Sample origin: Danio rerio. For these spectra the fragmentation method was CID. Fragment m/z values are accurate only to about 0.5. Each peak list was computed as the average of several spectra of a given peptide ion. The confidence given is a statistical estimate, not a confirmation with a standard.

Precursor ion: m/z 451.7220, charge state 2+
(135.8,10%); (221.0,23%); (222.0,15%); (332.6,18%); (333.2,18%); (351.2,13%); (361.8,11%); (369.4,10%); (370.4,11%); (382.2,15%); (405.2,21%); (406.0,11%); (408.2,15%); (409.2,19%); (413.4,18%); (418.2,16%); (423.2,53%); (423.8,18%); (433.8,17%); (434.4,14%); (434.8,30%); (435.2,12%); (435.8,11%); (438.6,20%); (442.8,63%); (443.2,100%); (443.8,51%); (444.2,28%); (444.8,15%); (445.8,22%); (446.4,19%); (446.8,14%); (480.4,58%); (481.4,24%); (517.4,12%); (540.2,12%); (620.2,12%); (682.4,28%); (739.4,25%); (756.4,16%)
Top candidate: YGSDPVHK
Reliability: strong
Runners-up: n/a
Mods: none | Formula: C40H59N11O13 | Matched intensity: 39% | Bonds covered: 4 of 7
Peaks accounted for: 443.2 p-H2O^2+ | 480.4 y4 | 423.2 b4 | 682.4 y6 | 739.4 y7 | 481.4 y4 M+1 | 221.0 b2 | 405.2 b4-H2O | 756.4 b7 | 370.4 y7^2+